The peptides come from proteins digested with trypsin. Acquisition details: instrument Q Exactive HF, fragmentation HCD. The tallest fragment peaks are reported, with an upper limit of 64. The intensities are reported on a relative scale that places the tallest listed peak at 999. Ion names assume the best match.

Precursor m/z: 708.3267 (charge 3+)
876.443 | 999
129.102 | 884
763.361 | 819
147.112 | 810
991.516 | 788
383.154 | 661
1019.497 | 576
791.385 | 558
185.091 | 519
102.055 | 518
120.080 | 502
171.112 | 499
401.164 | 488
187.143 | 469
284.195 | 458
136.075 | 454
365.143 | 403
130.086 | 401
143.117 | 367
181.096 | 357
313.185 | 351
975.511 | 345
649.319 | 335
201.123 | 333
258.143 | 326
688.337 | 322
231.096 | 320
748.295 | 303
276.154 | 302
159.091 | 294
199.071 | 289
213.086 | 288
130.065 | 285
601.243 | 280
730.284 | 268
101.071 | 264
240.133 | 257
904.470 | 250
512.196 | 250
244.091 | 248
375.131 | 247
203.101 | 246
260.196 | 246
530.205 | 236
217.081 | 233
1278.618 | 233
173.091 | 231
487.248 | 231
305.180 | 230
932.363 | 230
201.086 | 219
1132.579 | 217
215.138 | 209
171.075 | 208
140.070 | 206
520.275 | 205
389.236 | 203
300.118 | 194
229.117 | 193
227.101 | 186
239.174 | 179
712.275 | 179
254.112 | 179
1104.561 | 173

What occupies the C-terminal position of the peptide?
The residue is lysine (K).

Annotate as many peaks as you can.
147.112 -> y1, 276.154 -> y2, 389.236 -> y3, 520.275 -> y4, 649.319 -> y5, 763.361 -> y6, 876.443 -> y7, 975.511 -> y8, 1104.561 -> y9, 1278.618 -> y11, 688.337 -> y12^2, 231.096 -> b2, 748.295 -> b7, 129.102 -> y1-H2O, 130.086 -> y1-NH3, 258.143 -> y2-H2O, 213.086 -> b2-H2O, 300.118 -> b3-H2O, 401.164 -> b4-H2O, 530.205 -> b5-H2O, 601.243 -> b6-H2O, 730.284 -> b7-H2O, 102.055 -> a1, 203.101 -> a2, 375.131 -> NEM internal

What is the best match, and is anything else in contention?
  ETSTEAEPSSEVLNEMIEK (99%)